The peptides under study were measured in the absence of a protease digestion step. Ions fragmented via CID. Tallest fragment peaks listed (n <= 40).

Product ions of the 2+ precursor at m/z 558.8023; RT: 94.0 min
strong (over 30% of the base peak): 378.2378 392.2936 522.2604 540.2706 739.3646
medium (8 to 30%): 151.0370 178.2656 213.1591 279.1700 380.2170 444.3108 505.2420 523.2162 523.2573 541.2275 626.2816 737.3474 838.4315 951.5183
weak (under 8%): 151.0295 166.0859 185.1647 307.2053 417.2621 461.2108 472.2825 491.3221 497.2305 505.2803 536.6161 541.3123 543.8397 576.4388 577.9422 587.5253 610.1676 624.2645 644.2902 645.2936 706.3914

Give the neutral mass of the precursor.
From (m/z − 1.00728) × 2 we get 1115.590 Da.

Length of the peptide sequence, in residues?
9 residues in total.

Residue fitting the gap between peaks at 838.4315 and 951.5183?
Difference 113.0868, in line with leucine or isoleucine (L/I) (residue mass 113.0841).

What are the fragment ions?
m/z 166.09: y1
m/z 279.17: y2
m/z 378.24: y3
m/z 491.32: y4
m/z 626.28: b5
m/z 739.36: b6
m/z 838.43: b7
m/z 951.52: b8

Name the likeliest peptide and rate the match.
IYDYAIVLF (99%)

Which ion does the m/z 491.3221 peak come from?
The peak at m/z 491.3221 is y4: the last 4 residues (IVLF), charge 1+.

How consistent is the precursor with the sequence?
The m/z calculates to 558.8024, so the error is -0.2 ppm.

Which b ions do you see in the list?
b5, b6, b7 and b8.

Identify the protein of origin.
Protein sel-1 homolog 3 (SEL1L3, Q68CR1), residues 730 to 738.